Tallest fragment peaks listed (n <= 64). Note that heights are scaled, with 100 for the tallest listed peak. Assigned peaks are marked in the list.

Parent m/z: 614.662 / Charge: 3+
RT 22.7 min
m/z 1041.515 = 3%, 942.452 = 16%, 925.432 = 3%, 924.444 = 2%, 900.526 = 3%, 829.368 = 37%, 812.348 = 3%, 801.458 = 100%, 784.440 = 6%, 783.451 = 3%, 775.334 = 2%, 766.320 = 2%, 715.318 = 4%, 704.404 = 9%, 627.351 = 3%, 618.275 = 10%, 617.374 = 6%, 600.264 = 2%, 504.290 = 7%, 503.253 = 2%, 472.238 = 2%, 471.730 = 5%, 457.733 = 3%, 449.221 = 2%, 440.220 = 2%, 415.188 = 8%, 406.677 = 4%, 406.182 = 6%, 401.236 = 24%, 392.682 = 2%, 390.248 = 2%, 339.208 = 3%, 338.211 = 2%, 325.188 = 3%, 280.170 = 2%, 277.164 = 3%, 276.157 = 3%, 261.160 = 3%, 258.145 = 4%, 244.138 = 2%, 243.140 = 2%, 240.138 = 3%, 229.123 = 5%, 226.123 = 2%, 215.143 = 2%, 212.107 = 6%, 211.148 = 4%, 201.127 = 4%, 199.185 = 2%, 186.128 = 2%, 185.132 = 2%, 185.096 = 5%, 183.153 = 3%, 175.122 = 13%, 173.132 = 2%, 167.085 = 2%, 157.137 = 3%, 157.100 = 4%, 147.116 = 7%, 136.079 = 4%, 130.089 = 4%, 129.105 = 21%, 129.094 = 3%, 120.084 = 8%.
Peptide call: no peptide assigned

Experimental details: The sample originates from Mus musculus. Kidney mitochondrial membranes (20 µg) digested with trypsin in 0.5% deoxycholate for 48 h; deoxycholate removed by ethyl acetate extraction; nano C18 reverse-phase LC, 84 min gradient; Q Exactive Plus, HCD top-10 DDA, label-free. The sample: material: kidney mitochondrial membranes; genotype: wild type; health: healthy; time: age 4-5 weeks. Protein digestion was performed with trypsin. Dissociation method: HCD.